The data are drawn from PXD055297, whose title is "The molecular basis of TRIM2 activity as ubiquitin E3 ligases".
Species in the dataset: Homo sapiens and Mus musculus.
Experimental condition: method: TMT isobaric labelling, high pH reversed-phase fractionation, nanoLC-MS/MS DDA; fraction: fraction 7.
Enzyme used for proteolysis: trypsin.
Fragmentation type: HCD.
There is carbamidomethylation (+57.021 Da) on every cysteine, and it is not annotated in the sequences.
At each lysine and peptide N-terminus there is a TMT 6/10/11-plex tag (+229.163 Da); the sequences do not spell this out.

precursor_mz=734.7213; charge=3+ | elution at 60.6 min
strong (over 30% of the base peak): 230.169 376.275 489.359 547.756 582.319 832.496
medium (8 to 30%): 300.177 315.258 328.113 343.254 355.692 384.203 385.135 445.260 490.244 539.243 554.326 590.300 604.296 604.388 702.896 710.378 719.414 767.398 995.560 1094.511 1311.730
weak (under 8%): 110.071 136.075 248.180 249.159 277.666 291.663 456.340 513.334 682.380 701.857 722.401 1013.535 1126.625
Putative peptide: SQHQGPDDIYLDDLK
Confidence: 0.99
PTMs: only the fixed ones
Elemental formula: C91[13C]8H154N22[15N]2O32
Error: +2.3 ppm
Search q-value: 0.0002
Residues the ladder does not order: S1-Q2, P6-D7
Peak annotations: 110.071 -> immonium H, 136.075 -> immonium Y, 230.169 -> tag ion, 291.663 -> b3++, 328.113 -> int PDD, 355.692 -> b4++, 376.275 -> y1+, 384.203 -> b5++, 385.135 -> int GPDD, 445.260 -> b2+, 489.359 -> y2+, 490.244 -> b7++, 539.243 -> b8-NH3++, 547.756 -> b8++, 554.326 -> a3+, 582.319 -> b3+, 604.296 -> b9++, 604.388 -> y3+, 682.380 -> a4+, 710.378 -> b4+, 719.414 -> y4+, 767.398 -> b5+, 832.496 -> y5+, 995.560 -> y6+, 1094.511 -> b8+